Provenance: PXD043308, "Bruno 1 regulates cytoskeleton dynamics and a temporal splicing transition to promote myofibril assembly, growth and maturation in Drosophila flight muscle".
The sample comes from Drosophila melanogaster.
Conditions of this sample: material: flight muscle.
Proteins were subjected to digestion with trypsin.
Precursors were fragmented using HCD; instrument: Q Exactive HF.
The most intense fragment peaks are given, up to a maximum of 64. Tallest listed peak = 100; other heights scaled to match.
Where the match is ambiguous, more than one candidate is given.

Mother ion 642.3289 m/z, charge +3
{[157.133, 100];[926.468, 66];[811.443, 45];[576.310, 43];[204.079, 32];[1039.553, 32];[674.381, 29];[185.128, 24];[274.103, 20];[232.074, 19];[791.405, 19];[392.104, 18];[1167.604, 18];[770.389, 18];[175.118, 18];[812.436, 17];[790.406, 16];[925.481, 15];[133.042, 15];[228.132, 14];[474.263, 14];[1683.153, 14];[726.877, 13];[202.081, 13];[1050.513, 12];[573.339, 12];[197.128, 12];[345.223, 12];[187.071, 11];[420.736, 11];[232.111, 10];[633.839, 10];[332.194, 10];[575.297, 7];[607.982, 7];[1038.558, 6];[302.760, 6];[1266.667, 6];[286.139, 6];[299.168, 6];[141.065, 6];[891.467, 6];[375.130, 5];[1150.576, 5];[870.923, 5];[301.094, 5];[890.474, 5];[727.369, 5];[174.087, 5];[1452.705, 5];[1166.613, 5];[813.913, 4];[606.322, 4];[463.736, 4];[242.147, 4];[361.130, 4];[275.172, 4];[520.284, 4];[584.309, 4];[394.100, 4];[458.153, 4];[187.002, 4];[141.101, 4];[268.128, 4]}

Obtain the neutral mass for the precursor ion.
Taking the proton mass 1.00728 off the m/z and then multiplying by 3 gives 1923.965 Da.

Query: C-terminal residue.
Residue: arginine (R).

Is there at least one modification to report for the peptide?
Yes, specifically deamidation on N11.

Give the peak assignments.
y1 +R 175.12; y3 +VA 345.22; y4 +E 474.26; y5 +V 573.34; y6 +T 674.38; y7 +H 811.44; y8 +N(deam) 926.47; y8++ 463.74; y9 +I 1039.55; y9++ 520.28; y10 +Q 1167.60; y10++ 584.31; y11 +V 1266.67; y11++ 633.84; y13++ +GE 726.88; y14++ +S 770.39; y15++ +S 813.91; y16++ +N 870.92; b2 +AI 185.13; b3 +N 299.17; y10-NH3 1150.58; y10-H2O++ 575.30; a2 157.13; internal-NS-CO 174.09; internal-GE 187.07; internal-NS 202.08; internal-IN 228.13; internal-QI 242.15; internal-GEV-H2O 268.13; internal-SGE 274.10; internal-GEV 286.14

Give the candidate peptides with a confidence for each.
AINSSGEVQIN(deam)HTVEVAR
Conf.: secure, 98%

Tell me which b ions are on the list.
b2 and b3.

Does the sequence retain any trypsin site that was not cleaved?
No missed cleavages.